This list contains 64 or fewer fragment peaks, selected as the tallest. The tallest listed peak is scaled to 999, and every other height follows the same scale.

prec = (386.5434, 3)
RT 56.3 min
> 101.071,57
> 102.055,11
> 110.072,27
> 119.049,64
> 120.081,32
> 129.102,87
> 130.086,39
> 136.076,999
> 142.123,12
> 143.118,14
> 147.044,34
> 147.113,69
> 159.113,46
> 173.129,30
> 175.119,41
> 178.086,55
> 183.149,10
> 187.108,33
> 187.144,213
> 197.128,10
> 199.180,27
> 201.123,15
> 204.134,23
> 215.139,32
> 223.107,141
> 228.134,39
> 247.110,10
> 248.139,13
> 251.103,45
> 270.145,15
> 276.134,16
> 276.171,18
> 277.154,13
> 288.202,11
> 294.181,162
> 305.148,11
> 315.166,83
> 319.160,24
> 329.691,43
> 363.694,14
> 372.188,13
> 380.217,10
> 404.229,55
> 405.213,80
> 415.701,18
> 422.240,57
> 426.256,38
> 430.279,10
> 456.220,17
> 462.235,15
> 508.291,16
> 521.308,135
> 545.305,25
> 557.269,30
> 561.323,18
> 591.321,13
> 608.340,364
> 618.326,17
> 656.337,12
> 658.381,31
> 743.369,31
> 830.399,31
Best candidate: TILSSVTHN(+0.98)GK (0.99)
Modified residues: deamidation on N9
Precursor error: -0.4 ppm
Share of listed intensity explained: 22%
Bond coverage: 9 of 10
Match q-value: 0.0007
Measured neutral mass: 1156.608 Da
Order not fixed by the main ion series: T1-I2
Peak labels:
a2 187.144
y1-H2O 129.102
y9^3 315.166
y1 147.113
y1-NH3 130.086
y2-NH3 187.108
b2 215.139
y8 830.399
y7 743.369
y5 557.269
H immonium 110.072
y3 319.160
y2 204.134
y8^2 415.701
y4 456.220
y7^2 372.188
y6 656.337
b2-H2O 197.128

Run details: The sample originates from Mus musculus. The sample: genotype: wild type; material: skeletal muscle; extract: integral membrane fraction (carbonate-extracted); time: adult. Proteins were proteolysed with trypsin.